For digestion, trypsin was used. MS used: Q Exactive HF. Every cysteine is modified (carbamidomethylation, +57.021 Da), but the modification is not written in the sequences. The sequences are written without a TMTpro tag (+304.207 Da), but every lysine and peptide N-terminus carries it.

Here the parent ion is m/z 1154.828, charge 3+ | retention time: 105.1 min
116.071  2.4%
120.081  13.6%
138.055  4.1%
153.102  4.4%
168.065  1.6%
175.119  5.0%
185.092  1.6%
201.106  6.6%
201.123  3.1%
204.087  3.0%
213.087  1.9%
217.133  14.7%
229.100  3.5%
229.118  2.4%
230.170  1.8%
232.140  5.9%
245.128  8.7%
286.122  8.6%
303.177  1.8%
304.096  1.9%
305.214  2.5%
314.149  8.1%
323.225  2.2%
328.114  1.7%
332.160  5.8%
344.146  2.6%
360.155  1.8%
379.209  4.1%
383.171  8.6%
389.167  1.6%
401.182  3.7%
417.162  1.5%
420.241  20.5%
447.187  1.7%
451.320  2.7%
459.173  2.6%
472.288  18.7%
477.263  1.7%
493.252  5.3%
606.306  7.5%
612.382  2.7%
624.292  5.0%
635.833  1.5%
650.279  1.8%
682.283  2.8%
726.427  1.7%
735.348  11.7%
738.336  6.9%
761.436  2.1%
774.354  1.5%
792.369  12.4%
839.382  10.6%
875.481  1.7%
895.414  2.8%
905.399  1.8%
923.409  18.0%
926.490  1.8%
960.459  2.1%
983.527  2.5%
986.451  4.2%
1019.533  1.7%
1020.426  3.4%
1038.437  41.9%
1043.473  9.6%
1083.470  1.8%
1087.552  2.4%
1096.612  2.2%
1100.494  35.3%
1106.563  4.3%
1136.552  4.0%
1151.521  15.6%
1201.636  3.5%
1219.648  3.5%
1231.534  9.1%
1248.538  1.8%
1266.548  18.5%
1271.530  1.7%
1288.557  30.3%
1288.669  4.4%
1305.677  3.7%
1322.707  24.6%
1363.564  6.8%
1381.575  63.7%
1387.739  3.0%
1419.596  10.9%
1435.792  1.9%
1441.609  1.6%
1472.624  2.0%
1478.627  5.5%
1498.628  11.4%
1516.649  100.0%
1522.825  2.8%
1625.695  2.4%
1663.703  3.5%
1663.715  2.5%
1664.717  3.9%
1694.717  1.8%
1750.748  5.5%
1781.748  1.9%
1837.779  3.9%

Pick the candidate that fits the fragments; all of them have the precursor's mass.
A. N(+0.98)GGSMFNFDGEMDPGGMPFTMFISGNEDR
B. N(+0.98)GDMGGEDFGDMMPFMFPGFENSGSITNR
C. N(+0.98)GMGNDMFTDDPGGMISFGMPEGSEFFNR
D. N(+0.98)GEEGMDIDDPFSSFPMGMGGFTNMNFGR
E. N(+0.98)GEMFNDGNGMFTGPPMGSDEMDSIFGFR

Option D, N(+0.98)GEEGMDIDDPFSSFPMGMGGFTNMNFGR. b and y ions that find a matching peak: 3 for A, 3 for B, 3 for C, 29 for D and 7 for E.

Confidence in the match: almost certain, 99%
Peak assignments: {"175.119": "y1", "232.140": "y2", "379.209": "y3", "493.252": "y4", "624.292": "y5", "738.336": "y6", "839.382": "y7", "986.451": "y8", "1043.473": "y9", "1100.494": "y10", "1231.534": "y11", "1288.557": "y12", "1419.596": "y13", "1516.649": "y14", "1663.715": "y15", "1750.748": "y16", "1837.779": "y17", "420.241": "b1", "477.263": "b2", "606.306": "b3", "735.348": "b4", "792.369": "b5", "923.409": "b6", "1038.437": "b7", "1151.521": "b8", "1266.548": "b9", "1381.575": "b10", "1478.627": "b11", "1625.695": "b12", "1083.470": "y10-17", "1271.530": "y12-17", "1498.628": "y14-18", "774.354": "b5-18", "905.399": "b6-18", "1020.426": "b7-18", "1248.538": "b9-18", "1363.564": "b10-18", "1694.717": "b13-18", "1781.748": "b14-18", "895.414": "a6", "185.092": "DP-28 internal", "201.106": "PM-28 internal", "201.123": "DI-28 internal", "213.087": "DP internal", "217.133": "PF-28 internal", "229.100": "PM internal", "229.118": "DI internal", "245.128": "PF internal", "286.122": "PMG internal", "304.096": "GMD internal", "314.149": "PFS-18 internal", "328.114": "DDP internal", "332.160": "PFS internal", "344.146": "DID internal", "360.155": "DPF internal", "417.162": "PMGM internal", "447.187": "DPFS internal", "459.173": "DIDD internal", "120.081": "immonium F", "305.214": "intact tag", "1664.717": "y15 M+1"}